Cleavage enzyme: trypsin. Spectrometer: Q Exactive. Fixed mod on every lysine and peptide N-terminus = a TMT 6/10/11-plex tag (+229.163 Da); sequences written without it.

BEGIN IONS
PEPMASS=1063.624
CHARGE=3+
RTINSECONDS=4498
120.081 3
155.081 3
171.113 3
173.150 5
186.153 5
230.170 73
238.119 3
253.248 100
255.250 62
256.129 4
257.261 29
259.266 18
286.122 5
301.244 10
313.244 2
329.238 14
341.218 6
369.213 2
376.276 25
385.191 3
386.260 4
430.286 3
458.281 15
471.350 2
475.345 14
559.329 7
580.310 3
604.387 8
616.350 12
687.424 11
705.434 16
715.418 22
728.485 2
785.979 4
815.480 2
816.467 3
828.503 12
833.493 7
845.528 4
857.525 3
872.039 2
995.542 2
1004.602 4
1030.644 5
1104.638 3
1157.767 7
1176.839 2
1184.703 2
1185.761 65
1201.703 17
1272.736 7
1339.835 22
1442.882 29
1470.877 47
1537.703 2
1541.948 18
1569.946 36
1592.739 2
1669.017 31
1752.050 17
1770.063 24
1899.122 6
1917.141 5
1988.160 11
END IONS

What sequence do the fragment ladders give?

The 3+ precursor ion, m/z 1063.624, has neutral mass 3187.850 Da.

The y-ion series, read from the C-terminus, with a start of 19.018 (water plus a proton):
y1 376.276: +357.258 = K(+229.16)
y2 475.345: +99.069 = V
y3 604.387: +129.042 = E
y4 705.434: +101.047 = T
y5 833.493: +128.059 = Q
y ion 1104.638: +271.145 = possibly D + R
y ion 1201.703: +97.065 = P
y ion 1272.736: +71.033 = A
How far from the last y ion to MH+? 1916.12 = a gap that this step does not resolve

Take a proton (1.007) as the start and read the b series from the N-terminus:
b1 329.238: +328.231 = V with the terminal +229.16
b2 458.281: +129.043 = E
b3 559.329: +101.048 = T
b4 616.350: +57.021 = G
b5 715.418: +99.068 = V
b6 828.503: +113.085 = L/I
b7 1185.761: +357.258 = K(+229.16)
b9 1339.835: +154.074 = possibly G + P
b10 1470.877: +131.042 = M
b11 1569.946: +99.069 = V
b12 1669.017: +99.071 = V
b13 1770.063: +101.046 = T
b14 1917.141: +147.078 = F
b15 1988.160: +71.019 = A

Putting the steps together: VETGVLK{154.074}MVVTFAP{271.145}QTEVK. This is not a full sequence. L is written for L/I.

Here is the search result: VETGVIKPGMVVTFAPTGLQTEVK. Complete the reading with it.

154.074: PG, 154.074 by calculation
271.145: TGL, 271.153 by calculation
Total: 3187.850 Da calculated, 3187.850 Da from the precursor.

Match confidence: 99%
Peak labels:
120.081 → Imm-F
155.081 → PG internal
171.113 → GL internal
230.170 → tag ion
238.119 → PTG-H2O internal
256.129 → PTG internal
286.122 → PGM internal
301.244 → a1
329.238 → b1
369.213 → PTGL internal
376.276 → y1
385.191 → PGMV internal
430.286 → a2
458.281 → b2
471.350 → IK internal
475.345 → y2
559.329 → b3
604.387 → y3
616.350 → b4
687.424 → y4-H2O
705.434 → y4
715.418 → b5
815.480 → y5-H2O
816.467 → y5-NH3
828.503 → b6
833.493 → y5
1104.638 → y8
1157.767 → a7
1185.761 → b7
1201.703 → y9
1272.736 → y10
1339.835 → b9
1442.882 → a10
1470.877 → b10
1541.948 → a11
1569.946 → b11
1669.017 → b12
1752.050 → b13-H2O
1770.063 → b13
1899.122 → b14-H2O
1917.141 → b14
1988.160 → b15